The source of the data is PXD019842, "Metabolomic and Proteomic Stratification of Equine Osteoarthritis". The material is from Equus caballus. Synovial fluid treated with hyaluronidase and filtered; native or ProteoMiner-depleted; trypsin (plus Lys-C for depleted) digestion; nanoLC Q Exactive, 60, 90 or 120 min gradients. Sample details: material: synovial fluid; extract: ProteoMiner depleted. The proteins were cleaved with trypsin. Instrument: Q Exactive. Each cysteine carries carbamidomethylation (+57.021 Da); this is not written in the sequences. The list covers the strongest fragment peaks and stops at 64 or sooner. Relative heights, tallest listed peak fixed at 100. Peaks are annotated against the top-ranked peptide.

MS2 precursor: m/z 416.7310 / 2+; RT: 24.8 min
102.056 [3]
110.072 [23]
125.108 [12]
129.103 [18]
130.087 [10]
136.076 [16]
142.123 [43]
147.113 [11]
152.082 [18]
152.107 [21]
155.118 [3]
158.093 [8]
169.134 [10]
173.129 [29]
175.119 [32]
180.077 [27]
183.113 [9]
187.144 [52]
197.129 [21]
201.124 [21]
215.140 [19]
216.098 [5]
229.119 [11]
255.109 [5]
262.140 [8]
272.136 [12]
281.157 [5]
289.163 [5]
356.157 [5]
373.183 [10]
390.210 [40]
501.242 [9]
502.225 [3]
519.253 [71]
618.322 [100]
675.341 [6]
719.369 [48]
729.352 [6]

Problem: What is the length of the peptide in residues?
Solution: It has 7 residues.

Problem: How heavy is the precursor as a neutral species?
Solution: M = (m/z − 1.00728) × 2 = 831.447 Da.

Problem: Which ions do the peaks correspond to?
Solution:
* 175.119 = y1
* 289.163 = y2
* 390.210 = y3
* 519.253 = y4
* 618.322 = y5
* 719.369 = y6
* 215.140 = b2
* 158.093 = y1-NH3
* 272.136 = y2-NH3
* 373.183 = y3-NH3
* 501.242 = y4-H2O
* 502.225 = y4-NH3
* 197.129 = b2-H2O
* 187.144 = a2
* 173.129 = internal-TV-CO
* 183.113 = internal-TV-H2O
* 201.124 = internal-TV
* 216.098 = internal-TN
* 229.119 = internal-VE
* 102.056 = E immonium

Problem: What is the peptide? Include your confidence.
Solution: {"LTVETNR": "firm, 99%"}

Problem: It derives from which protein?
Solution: Ig-like domain-containing protein (H9GZT5), residues 387 to 393; the same sequence is also encoded elsewhere (other genes: 2).